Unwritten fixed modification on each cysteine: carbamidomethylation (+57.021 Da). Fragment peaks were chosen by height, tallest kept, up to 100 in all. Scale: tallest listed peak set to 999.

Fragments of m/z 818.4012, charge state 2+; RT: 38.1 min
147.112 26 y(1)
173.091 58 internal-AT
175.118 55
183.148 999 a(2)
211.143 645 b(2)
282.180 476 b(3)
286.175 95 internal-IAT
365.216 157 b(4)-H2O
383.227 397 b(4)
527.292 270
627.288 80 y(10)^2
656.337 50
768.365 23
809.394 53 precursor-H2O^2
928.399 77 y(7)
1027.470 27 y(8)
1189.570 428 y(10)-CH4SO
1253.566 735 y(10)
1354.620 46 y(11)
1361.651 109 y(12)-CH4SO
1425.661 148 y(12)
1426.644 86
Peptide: PIATPEVYNEM[Oxidation]LDK, probability 0.90
PTMs: oxidation on M11; Theoretical neutral mass: 1634.7862 Da; Bonds covered: 6 of 13; Measured neutral mass: 1634.788 Da; Residues the ladder does not order: P1-I2, P5-E6, Y8-D13

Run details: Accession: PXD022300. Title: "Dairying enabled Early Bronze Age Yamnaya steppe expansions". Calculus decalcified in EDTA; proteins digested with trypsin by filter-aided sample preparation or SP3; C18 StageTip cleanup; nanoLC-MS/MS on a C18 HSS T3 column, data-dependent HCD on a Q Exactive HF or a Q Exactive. Recorded for this sample: organism: Homo sapiens; material: dental calculus (ancient). Digestion protease: trypsin. The data come from Q Exactive HF.